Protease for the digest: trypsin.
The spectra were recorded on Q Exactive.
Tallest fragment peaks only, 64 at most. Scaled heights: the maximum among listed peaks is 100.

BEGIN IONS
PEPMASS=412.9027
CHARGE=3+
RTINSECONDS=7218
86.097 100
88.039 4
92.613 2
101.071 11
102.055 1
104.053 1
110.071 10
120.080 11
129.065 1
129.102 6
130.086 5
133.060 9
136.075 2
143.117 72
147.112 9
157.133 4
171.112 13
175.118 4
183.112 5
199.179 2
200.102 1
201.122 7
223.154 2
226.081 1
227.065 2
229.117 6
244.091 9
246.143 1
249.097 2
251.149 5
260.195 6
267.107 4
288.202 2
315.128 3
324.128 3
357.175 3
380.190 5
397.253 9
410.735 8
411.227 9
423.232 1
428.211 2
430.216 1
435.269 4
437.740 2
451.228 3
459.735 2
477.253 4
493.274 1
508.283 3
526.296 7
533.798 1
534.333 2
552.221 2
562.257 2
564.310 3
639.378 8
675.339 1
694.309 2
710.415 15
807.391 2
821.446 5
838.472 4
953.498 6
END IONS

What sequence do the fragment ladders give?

With a charge of 3+, the precursor at m/z 412.9027 amounts to 1235.686 Da as a neutral molecule.

We read the y series from the C-terminus, starting from water plus a proton (19.018):
y1 147.112: +128.094 = K
y2 260.195: +113.083 = L/I
y3 397.253: +137.058 = H
y4 526.296: +129.043 = E
y5 639.378: +113.082 = L/I
y6 710.415: +71.037 = A
y7 838.472: +128.057 = Q
y8 953.498: +115.026 = D
MH+ exceeds the last y ion by 283.20, corresponding to an unresolved gap

Together the steps give [gap 283.20]DQALEHLK, with each open stretch written as its mass. L is written for L/I.

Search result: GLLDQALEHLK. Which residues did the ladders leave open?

GLL weighs 283.190, for the gap of 283.20.
Calculated mass 1235.687 Da; observed 1235.686 Da.

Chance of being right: 0.99
Fragment annotation: 86.097 [immonium L/I], 88.039 [immonium D], 101.071 [immonium Q], 102.055 [immonium E], 110.071 [immonium H], 129.102 [y1-H2O], 130.086 [y1-NH3], 143.117 [a2], 147.112 [y1], 171.112 [b2], 200.102 [int QA], 201.122 [int LD-CO], 223.154 [int HL-CO], 229.117 [int LD], 244.091 [int DQ], 249.097 [int EH-H2O], 251.149 [int HL], 260.195 [y2], 267.107 [int EH], 315.128 [int DQA], 357.175 [int LDQ], 380.190 [int LEH], 397.253 [y3], 410.735 [y7-H2O 2+], 411.227 [y7-NH3 2+], 428.211 [int LDQA], 451.228 [int ALEH], 477.253 [y8 2+], 493.274 [int LEHL], 508.283 [y4-H2O], 526.296 [y4], 533.798 [y9 2+], 639.378 [y5], 710.415 [y6], 821.446 [y7-NH3], 838.472 [y7], 953.498 [y8]